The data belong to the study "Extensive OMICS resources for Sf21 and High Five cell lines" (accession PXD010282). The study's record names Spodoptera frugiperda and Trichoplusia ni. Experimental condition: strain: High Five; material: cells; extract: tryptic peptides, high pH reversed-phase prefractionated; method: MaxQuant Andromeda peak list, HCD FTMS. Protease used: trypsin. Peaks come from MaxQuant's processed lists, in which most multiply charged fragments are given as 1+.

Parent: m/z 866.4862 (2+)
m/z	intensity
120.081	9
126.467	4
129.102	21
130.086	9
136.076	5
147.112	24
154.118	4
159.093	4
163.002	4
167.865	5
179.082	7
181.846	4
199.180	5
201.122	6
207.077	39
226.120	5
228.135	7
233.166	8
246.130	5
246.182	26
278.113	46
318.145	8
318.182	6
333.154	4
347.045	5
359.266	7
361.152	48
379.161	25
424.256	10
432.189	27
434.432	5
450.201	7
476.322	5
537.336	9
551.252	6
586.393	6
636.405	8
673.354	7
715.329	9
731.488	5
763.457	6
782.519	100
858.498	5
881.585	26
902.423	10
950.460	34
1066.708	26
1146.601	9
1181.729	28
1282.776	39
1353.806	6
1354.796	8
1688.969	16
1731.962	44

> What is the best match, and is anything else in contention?
(+43.01)-YATATDGKVPVINIVK
Assignment confidence: 0.90

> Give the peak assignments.
782.52 -> y7, 361.15 -> b3-H2O, 278.11 -> b2, 1731.96 -> precursor, 207.08 -> b1, 1282.78 -> y12, 950.46 -> b9, 1181.73 -> y11, 432.19 -> b4-H2O, 1066.71 -> y10, 246.18 -> y2, 881.59 -> y8, 379.16 -> b3, 147.11 -> y1, 129.10 -> y1-H2O, 424.26 -> int(PVIN), 1146.60 -> b11, 130.09 -> y1-NH3, 636.41 -> int(PVINIV), 179.08 -> a1, 450.20 -> b4, 359.27 -> y3, 228.14 -> int(IN), 1353.81 -> y13, 551.25 -> b5, 763.46 -> y15^2+, 586.39 -> y5, 136.08 -> immonium Y

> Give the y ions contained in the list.
y1, y2, y3, y5, y7, y8, y10, y11, y12, y13 and y15.

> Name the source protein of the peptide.
Large ribosomal subunit protein uL15 (LOC118281682, Q962T8, Spodoptera frugiperda), residues 90 to 105 (not unique: other genes encoding it, 1).